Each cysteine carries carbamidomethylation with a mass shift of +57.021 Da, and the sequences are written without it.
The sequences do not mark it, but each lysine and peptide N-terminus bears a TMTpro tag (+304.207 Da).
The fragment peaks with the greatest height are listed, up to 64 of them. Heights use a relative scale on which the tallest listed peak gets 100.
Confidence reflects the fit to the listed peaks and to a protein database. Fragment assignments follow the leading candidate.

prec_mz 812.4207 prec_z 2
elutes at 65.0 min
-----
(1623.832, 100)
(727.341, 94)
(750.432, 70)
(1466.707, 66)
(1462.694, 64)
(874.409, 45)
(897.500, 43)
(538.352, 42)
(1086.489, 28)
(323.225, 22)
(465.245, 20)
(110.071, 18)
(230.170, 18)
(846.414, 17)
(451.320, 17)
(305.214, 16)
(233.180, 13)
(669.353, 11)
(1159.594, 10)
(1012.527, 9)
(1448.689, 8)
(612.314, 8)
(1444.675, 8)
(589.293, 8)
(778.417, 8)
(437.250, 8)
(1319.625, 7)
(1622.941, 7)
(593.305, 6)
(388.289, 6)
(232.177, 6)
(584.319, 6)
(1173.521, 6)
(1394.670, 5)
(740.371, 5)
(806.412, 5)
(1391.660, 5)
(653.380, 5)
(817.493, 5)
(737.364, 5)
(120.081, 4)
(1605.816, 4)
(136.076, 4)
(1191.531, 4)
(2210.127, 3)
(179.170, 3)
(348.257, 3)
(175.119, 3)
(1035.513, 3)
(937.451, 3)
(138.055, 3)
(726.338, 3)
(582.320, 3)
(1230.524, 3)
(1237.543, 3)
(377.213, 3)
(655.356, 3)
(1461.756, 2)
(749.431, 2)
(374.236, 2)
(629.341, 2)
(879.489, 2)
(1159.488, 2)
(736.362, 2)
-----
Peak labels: Imm-F = 120.08; cleaved tag = 305.21; a1 = 437.25; y1 = 451.32; b1 = 465.25; y2 = 538.35; a2 = 584.32; b2 = 612.31; y3 = 653.38; b3 = 727.34; y4 = 750.43; a4 = 846.41; b4 = 874.41; y5-H2O = 879.49; y5 = 897.50; y6 = 1012.53; b6 = 1086.49; y7 = 1159.59; b7 = 1173.52; precursor = 1623.83
Peptide candidates:
1. CFDFPDSK: confident
Elemental formula: C61[13C]14H112N12[15N]4O21S | Calculated monoisotopic mass: 1622.8260 Da | Share of listed intensity explained: 60% | Backbone bonds with an ion: 7 of 7 | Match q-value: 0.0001 | Order not fixed by the main ion series: none

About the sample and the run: organism=Rattus norvegicus. Sample conditions: material: hippocampus; time: aged (70 weeks old at start); tmt mix: ethanol gavage and water gavage rats; fraction: 3. Digest: trypsin. Tandem mass spectra were obtained on Q Exactive HF.